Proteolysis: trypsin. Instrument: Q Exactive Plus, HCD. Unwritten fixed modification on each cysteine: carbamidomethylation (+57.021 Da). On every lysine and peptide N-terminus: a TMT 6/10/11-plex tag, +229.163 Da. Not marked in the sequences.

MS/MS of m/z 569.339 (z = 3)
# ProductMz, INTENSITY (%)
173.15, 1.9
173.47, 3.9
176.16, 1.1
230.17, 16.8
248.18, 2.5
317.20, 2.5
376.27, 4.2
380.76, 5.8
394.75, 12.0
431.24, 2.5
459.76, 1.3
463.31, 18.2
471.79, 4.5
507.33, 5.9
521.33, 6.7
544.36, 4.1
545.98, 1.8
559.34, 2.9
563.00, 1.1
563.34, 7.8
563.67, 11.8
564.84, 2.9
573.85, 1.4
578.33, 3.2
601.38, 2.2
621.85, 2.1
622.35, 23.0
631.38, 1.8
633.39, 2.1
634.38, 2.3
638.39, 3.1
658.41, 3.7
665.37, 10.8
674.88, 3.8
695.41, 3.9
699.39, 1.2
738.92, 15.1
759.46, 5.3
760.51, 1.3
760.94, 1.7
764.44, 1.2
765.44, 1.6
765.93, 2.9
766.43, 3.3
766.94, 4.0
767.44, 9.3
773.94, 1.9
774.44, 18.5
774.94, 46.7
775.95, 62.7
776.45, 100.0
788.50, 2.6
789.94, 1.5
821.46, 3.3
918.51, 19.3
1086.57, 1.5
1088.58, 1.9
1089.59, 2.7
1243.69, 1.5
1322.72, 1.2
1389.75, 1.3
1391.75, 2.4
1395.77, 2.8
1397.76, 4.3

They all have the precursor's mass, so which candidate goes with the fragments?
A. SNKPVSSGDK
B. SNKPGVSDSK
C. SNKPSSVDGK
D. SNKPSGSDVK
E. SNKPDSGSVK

SNKPGVSDSK, option B. Matched ions (b and y): 10 for A, 19 for B, 10 for C, 10 for D and 10 for E.

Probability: 0.99
Fragment assignments:
* 230.17 = whole tag
* 317.20 = b1
* 376.27 = y1
* 394.75 = b3++
* 431.24 = b2
* 459.76 = y7++
* 463.31 = y2
* 471.79 = b5++
* 521.33 = b6++
* 563.34 = precursor-H2O+++
* 563.67 = precursor-NH3+++
* 564.84 = b7++
* 578.33 = y3
* 622.35 = b8++
* 638.39 = y8++
* 665.37 = y4
* 695.41 = y9++
* 760.51 = a3
* 764.44 = y5
* 788.50 = b3
* 821.46 = y6
* 918.51 = y7
* 1243.69 = b8